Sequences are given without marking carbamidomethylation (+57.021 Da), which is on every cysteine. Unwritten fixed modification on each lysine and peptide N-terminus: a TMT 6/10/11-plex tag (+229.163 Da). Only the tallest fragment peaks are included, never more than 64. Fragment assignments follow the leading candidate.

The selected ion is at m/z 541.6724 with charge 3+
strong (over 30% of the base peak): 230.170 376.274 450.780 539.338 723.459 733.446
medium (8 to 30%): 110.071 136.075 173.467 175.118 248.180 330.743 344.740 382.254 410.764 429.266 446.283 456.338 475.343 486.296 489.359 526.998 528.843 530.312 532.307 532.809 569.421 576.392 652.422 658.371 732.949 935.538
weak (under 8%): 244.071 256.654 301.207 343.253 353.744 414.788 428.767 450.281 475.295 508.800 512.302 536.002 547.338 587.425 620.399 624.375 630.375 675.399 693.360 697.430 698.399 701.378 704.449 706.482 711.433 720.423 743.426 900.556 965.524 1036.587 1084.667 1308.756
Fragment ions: Imm-Y 136.075, cleaved tag 230.170, b2^2 344.740, y1 376.274, b4^2 450.780, b5^2 486.296, precursor-17^3 536.002, y2 539.338, b1 587.425, b7^2 624.375, y3 652.422, y4 723.459, b4 900.556, y6 935.538, y7 1036.587, b6 1084.667
Peptide candidates:
* KTPDAIYK - near certain
Modified residues: only the fixed ones | Elemental formula: C67[13C]12H130N13[15N]3O19 | Precursor mass error: -3.6 ppm | Share of listed intensity explained: 42% | Protein match: Exocyst complex protein EXO70 (CTHT_0034090, G0S641) | Protein positions: 242-249 | Organism: Chaetomium thermophilum | Stretches of unproven order: P3-D4

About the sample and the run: The biological material was derived from Thermochaetoides thermophila. Conditions of this sample: strain: CGMCC 3.17990; material: mycelium; medium: CCM medium; time: 3 days growth; temperature: 30, 50 and 55 °C mixed in one TMT set; fraction: 14. For digestion, trypsin was used. Mass spectrometer Q Exactive Plus, fragmentation HCD.